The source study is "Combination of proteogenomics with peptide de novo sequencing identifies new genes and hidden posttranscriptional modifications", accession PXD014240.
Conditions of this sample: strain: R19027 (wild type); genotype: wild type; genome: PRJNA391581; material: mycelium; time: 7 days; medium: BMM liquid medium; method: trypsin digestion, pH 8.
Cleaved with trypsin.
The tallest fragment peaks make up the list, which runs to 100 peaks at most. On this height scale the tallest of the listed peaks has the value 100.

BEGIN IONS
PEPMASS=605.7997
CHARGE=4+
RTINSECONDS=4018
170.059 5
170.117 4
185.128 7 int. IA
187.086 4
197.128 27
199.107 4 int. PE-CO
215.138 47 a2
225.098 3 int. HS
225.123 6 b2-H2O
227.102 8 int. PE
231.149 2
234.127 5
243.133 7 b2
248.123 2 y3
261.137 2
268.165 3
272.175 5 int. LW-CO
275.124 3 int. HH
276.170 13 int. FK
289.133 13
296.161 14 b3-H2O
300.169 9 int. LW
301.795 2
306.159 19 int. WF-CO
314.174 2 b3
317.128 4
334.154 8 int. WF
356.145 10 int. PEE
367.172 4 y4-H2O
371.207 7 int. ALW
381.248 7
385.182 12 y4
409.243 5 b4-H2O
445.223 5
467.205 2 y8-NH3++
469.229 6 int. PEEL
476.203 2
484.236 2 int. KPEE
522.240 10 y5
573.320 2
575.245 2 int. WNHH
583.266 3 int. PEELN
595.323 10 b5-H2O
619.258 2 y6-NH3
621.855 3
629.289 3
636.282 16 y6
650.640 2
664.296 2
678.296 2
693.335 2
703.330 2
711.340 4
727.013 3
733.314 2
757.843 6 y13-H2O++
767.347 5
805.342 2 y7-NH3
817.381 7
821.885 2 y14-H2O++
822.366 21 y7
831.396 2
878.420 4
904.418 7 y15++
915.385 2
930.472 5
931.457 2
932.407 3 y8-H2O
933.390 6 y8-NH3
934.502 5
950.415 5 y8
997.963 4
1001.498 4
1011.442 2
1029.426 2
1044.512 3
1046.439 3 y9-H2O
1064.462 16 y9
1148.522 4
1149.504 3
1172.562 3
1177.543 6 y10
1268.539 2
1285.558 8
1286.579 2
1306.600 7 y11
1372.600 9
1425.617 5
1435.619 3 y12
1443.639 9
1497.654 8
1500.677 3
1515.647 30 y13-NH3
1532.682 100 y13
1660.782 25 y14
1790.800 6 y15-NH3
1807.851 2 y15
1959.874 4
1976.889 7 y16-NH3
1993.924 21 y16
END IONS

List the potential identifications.
EIALWFKPEELNQWNHHSAA (confidence 0.99)